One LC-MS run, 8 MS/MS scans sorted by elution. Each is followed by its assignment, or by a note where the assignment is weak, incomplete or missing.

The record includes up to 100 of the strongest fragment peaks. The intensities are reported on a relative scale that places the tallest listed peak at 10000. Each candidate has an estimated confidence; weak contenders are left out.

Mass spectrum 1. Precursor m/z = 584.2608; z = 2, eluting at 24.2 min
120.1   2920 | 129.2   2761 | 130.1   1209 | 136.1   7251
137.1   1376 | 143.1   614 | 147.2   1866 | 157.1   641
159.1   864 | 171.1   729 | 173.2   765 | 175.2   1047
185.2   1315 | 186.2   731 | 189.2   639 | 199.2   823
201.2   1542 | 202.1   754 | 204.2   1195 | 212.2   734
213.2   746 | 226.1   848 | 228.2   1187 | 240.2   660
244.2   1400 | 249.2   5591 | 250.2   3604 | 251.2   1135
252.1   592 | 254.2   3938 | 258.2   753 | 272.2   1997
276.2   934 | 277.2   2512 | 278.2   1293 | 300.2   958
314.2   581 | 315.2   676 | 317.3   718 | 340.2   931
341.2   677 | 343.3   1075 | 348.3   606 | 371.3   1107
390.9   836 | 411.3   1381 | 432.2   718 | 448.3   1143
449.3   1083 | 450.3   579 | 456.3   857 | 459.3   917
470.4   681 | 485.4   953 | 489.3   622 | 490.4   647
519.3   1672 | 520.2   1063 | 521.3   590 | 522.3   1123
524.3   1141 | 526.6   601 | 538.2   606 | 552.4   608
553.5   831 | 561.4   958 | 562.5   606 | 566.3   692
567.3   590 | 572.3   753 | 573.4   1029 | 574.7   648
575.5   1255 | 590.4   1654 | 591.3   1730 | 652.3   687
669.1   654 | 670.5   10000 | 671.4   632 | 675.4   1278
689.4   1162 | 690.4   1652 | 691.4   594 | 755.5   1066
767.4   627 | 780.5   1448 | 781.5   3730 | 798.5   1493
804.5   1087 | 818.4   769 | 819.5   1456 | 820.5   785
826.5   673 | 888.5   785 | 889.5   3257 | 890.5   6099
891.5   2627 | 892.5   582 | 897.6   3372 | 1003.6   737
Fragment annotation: 147.2 = y1+; 204.2 = y2+; 317.3 = y3+; 432.2 = y4+; 561.4 = y5+; 675.4 = y6+; 804.5 = y7+; 129.2 = y1-H2O+; 300.2 = y3-NH3+; 199.2 = b2-H2O+; 189.2 = a2+; 575.5 = parent-H2O++; 120.1 = immonium F
Putative peptide: ESFENEDIGK (prob. 90%)

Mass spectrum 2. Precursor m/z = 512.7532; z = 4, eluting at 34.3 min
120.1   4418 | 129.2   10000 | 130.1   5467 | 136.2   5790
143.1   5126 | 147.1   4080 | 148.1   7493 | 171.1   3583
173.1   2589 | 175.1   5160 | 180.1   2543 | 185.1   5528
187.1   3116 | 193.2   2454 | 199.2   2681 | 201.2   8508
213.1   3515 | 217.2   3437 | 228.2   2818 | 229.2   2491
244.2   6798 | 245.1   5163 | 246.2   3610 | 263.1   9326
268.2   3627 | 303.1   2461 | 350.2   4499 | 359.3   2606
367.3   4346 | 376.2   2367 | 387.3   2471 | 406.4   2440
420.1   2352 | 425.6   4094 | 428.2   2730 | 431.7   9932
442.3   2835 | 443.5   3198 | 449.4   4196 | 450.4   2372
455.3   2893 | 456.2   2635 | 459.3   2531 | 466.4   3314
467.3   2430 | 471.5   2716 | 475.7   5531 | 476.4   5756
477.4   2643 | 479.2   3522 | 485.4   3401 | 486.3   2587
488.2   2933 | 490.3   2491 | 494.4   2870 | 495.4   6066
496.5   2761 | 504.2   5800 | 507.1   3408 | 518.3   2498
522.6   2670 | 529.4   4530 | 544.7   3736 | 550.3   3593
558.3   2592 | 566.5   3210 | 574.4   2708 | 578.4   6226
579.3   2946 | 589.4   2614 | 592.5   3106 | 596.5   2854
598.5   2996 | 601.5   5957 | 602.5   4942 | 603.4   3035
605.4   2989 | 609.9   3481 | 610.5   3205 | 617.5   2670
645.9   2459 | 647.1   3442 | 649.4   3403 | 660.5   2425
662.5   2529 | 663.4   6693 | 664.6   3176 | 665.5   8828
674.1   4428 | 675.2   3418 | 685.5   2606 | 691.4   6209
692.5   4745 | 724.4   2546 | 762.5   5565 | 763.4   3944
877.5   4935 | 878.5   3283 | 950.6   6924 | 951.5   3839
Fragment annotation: -
Putative peptide: not identified

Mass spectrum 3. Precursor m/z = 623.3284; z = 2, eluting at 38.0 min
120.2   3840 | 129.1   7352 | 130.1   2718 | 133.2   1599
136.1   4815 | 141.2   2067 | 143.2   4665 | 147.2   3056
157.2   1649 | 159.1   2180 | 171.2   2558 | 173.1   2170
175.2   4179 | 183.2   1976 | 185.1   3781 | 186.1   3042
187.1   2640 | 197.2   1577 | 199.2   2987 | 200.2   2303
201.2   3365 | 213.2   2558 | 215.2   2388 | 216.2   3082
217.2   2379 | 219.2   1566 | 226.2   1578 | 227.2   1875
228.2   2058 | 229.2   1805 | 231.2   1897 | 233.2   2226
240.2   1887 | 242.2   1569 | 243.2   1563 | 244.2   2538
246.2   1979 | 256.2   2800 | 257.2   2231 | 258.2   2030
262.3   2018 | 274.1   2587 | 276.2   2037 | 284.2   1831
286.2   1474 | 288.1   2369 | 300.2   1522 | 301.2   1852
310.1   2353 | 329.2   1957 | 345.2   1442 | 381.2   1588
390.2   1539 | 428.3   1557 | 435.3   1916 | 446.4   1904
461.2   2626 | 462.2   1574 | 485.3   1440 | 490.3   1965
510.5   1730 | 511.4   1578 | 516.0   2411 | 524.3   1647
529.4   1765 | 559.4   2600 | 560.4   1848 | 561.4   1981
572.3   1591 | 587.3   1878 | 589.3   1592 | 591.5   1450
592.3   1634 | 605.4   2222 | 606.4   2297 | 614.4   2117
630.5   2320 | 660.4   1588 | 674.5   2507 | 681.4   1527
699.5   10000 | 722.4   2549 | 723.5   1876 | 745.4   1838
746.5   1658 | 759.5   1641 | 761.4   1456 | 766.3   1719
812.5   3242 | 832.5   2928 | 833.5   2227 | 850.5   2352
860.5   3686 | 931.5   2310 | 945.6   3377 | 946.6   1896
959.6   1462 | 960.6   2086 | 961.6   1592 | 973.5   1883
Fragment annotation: -
Putative peptide: unassigned

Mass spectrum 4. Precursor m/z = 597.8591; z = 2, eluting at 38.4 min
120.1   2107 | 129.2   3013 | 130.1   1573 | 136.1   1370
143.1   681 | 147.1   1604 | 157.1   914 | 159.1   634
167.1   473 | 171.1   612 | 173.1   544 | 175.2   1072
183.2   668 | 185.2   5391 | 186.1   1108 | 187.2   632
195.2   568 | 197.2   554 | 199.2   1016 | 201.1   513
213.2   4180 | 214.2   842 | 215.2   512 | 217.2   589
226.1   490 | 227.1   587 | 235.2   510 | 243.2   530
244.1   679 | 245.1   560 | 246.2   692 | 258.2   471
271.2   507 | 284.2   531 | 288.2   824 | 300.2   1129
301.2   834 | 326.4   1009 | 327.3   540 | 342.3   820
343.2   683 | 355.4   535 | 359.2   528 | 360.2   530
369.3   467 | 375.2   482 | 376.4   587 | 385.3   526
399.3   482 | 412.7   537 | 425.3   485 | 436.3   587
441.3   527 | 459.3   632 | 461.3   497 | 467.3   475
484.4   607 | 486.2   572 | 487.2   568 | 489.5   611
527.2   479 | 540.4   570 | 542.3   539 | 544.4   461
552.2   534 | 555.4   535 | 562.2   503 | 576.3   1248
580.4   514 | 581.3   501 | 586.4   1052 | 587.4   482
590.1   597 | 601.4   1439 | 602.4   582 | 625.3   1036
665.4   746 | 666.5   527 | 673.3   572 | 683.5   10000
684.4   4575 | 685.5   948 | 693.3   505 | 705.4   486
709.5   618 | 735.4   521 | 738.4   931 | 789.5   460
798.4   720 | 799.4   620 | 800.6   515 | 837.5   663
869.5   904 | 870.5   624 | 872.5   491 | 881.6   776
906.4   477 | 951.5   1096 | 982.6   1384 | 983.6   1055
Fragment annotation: 147.1 = y1+; 376.4 = y3+; 586.4 = y5+; 683.5 = y6+; 342.3 = y6++; 798.4 = y7+; 869.5 = y8+; 982.6 = y9+; 213.2 = b2+; 326.4 = b3+; 129.2 = y1-H2O+; 359.2 = y3-NH3+; 665.4 = y6-H2O+; 195.2 = b2-H2O+; 185.2 = a2+; 369.3 = a4+; 587.4 = y5+ isotope; 684.4 = y6+ isotope; 870.5 = y8+ isotope; 983.6 = y9+ isotope
Putative peptide: IVLADPPLQTK (prob. 95%)

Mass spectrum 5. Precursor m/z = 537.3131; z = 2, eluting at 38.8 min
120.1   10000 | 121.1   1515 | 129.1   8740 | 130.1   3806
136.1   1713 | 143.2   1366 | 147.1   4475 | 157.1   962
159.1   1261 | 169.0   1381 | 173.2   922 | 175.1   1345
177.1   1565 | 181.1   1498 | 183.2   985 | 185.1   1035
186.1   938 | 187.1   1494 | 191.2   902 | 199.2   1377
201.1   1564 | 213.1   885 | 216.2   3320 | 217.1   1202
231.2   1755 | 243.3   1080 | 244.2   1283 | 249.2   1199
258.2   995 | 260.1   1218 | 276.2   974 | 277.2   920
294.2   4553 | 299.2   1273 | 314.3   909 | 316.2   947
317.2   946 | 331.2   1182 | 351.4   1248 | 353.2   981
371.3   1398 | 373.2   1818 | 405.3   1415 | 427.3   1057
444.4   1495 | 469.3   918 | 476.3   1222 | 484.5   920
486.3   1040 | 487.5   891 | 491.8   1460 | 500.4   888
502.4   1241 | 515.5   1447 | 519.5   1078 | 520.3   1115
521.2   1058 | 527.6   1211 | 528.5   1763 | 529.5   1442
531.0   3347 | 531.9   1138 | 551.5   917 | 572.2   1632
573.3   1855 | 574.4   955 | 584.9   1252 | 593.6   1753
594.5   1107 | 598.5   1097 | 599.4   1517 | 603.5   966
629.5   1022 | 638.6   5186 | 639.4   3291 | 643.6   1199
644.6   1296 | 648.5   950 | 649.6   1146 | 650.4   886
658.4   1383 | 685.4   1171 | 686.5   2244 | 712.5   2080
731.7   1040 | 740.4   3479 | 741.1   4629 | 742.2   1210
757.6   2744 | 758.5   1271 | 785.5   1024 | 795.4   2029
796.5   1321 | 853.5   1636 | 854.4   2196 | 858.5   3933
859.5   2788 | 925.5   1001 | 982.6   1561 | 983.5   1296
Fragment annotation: 147.1 = y1+; 260.1 = y2+; 331.2 = y3+; 444.4 = y4+; 573.3 = y5+; 686.5 = y6+; 757.6 = y7+; 858.5 = y8+; 216.2 = b2+; 317.2 = b3+; 129.1 = y1-H2O+; 199.2 = b2-NH3+; 299.2 = b3-H2O+; 371.3 = b4-NH3+; 528.5 = parent-H2O++; 758.5 = y7+ isotope; 859.5 = y8+ isotope
Putative peptide: SQTALEIALK (prob. 99%)

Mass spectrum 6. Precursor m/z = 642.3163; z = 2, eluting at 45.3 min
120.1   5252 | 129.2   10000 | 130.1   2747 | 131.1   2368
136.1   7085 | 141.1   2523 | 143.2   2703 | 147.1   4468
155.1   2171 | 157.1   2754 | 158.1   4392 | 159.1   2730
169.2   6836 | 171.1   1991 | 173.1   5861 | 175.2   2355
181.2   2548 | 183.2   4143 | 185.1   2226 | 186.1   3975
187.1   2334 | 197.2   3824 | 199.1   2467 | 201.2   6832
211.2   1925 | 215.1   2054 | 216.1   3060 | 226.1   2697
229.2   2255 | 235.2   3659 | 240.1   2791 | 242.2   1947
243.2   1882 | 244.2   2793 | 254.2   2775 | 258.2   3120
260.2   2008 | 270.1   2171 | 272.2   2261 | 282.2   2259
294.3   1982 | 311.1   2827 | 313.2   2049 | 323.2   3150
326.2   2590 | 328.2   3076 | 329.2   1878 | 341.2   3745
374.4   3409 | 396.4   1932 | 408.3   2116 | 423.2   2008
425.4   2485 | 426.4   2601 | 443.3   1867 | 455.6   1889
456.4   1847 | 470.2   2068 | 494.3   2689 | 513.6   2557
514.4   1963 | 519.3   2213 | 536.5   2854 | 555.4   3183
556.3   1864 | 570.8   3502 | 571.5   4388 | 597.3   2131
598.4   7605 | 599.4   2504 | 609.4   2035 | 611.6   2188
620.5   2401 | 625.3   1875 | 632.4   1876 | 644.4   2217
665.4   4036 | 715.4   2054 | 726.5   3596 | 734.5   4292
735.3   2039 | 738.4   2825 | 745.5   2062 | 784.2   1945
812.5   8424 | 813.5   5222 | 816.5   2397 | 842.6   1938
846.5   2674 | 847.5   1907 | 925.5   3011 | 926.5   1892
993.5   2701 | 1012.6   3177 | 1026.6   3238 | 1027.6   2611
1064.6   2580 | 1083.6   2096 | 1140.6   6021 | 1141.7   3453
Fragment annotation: 147.1 = y1+; 294.3 = y2+; 536.5 = y4+; 665.4 = y5+; 812.5 = y6+; 925.5 = y7+; 1012.6 = y8+; 1083.6 = y9+; 201.2 = b2+; 272.2 = b3+; 129.2 = y1-H2O+; 183.2 = b2-H2O+; 254.2 = b3-H2O+; 341.2 = b4-H2O+; 173.1 = a2+; 244.2 = a3+; 120.1 = immonium F; 813.5 = y6+ isotope; 926.5 = y7+ isotope
Putative peptide: EAASLFENQFK (prob. 99%)

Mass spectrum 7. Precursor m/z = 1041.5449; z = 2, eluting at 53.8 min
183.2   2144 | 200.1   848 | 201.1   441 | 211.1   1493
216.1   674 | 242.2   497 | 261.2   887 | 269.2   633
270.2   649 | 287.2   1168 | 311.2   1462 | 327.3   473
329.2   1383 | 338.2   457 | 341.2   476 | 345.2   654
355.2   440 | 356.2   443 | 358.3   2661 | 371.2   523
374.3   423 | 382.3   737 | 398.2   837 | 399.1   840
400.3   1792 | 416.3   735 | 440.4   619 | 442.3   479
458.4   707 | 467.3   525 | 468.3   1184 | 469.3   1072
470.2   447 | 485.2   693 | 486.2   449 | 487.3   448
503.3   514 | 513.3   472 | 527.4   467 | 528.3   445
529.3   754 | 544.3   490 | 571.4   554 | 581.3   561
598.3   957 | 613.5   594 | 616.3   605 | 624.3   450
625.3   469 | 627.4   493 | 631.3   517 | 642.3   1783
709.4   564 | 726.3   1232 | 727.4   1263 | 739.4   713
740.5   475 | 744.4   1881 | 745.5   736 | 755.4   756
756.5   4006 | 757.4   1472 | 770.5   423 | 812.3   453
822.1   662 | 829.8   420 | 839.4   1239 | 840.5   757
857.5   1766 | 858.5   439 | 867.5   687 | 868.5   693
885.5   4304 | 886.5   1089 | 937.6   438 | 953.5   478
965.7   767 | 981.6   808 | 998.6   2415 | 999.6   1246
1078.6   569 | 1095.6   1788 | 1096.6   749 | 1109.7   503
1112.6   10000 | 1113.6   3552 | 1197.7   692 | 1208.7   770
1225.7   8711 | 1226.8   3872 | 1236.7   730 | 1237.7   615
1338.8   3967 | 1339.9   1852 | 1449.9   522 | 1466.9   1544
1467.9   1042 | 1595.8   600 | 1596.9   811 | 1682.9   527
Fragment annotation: -
Putative peptide: no confident match

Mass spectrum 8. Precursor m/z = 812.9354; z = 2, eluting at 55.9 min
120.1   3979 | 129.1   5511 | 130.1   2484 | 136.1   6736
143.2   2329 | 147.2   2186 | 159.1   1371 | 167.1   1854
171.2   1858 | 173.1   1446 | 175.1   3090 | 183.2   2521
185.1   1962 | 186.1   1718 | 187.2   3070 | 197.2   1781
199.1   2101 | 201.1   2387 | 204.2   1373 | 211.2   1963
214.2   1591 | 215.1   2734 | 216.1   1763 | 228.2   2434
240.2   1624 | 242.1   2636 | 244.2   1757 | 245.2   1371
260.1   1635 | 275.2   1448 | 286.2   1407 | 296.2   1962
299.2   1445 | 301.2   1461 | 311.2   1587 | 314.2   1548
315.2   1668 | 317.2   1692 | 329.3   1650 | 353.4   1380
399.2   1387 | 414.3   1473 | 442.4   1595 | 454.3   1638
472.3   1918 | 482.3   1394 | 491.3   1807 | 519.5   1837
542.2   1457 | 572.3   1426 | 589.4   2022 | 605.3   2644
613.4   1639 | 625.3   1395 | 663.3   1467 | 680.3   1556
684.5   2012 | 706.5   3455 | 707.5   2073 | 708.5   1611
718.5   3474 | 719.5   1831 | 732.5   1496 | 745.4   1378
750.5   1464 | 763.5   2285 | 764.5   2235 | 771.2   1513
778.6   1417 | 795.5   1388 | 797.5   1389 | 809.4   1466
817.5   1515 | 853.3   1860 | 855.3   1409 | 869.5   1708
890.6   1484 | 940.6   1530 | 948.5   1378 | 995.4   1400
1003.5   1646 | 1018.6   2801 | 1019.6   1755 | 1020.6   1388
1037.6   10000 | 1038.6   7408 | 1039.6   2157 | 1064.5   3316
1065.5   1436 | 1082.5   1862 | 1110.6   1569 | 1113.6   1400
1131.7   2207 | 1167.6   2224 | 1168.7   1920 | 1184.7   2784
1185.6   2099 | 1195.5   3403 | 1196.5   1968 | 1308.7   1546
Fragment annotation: -
Putative peptide: unidentified

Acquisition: Source organism: Exaiptasia diaphana. Digest: trypsin. The peptide ions were fragmented by HCD; the mass spectrometer was Orbitrap Fusion Lumos. Expect fragment mass errors of up to 0.5 m/z.